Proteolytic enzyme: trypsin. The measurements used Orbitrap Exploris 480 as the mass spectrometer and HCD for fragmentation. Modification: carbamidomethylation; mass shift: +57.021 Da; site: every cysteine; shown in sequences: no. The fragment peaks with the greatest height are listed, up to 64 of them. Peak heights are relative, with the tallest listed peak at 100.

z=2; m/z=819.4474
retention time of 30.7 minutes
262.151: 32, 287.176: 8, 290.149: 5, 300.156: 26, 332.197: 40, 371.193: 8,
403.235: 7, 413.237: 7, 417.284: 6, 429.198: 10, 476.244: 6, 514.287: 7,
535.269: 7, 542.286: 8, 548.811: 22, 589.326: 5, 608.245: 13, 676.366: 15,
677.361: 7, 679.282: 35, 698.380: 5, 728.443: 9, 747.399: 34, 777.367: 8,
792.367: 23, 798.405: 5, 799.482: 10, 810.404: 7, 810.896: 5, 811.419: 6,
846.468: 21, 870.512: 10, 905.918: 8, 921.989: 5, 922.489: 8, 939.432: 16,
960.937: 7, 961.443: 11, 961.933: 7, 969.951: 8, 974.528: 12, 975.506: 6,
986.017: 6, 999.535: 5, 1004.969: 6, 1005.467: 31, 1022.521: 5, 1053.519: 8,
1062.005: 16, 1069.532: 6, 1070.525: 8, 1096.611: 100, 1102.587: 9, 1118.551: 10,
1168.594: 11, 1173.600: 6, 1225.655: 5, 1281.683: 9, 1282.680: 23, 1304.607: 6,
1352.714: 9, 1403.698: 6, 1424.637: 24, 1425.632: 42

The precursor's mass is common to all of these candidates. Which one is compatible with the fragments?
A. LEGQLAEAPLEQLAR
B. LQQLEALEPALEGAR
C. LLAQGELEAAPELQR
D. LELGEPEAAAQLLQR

LELGEPEAAAQLLQR, candidate D. Tally of matched b and y ions: 2 for A, 0 for B, 0 for C and 10 for D.

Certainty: 99%
Fragment assignments: 300.156 = int(ELG), 413.237 = b4, 429.198 = int(ELGE), 514.287 = a5, 542.286 = b5, 548.811 = y10^2, 698.380 = y13^2, 728.443 = y6, 799.482 = y7, 870.512 = y8, 1096.611 = y10, 1225.655 = y11, 1282.680 = y12